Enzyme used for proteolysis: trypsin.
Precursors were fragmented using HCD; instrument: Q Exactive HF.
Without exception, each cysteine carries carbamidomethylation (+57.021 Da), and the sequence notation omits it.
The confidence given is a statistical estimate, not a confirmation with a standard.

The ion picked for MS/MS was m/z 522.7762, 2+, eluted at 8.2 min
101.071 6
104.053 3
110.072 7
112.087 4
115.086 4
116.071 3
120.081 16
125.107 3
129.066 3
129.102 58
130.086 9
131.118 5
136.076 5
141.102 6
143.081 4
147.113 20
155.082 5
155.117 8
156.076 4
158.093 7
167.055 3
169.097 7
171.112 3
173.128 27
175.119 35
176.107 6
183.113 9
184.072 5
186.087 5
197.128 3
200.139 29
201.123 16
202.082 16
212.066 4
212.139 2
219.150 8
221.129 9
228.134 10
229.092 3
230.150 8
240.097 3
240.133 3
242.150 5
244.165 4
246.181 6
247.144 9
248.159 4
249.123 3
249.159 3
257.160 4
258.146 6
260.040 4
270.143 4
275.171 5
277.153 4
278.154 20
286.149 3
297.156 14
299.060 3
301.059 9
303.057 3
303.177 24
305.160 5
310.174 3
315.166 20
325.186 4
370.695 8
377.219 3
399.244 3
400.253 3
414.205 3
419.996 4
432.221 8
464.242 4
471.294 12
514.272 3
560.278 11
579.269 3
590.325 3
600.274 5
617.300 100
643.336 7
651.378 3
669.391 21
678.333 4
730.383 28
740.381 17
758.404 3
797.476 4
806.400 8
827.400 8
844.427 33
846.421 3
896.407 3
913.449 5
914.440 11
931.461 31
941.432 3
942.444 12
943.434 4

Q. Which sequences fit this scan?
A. LSNLGQEQR (confidence 0.99)

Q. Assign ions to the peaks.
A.
175.119: y1
303.177: y2
432.221: y3
560.278: y4
617.300: y5
730.383: y6
844.427: y7
931.461: y8
201.123: b2
315.166: b3
158.093: y1-NH3
286.149: y2-NH3
414.205: y3-H2O
600.274: y5-NH3
827.400: y7-NH3
913.449: y8-H2O
914.440: y8-NH3
183.113: b2-H2O
297.156: b3-H2O
173.128: a2
171.112: int(LG)
184.072: int(SN-H2O)
186.087: int(GQ)
200.139: int(NL-CO)
202.082: int(SN)
228.134: int(NL)
101.071: imm. Q
112.087: imm. R-NH3

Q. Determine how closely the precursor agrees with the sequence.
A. With a calculated m/z of 522.7753, the error comes to +1.8 ppm.

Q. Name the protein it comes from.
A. Coiled-coil domain-containing protein 39 (CCDC39, A8IQE0), residues 741 to 749; the same sequence is also encoded elsewhere (other genes: 1).

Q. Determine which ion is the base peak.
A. The signal at m/z 617.300 corresponds to y5, namely the last 5 residues (GQEQR), charge 1+.

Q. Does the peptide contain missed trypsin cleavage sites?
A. No missed cleavages.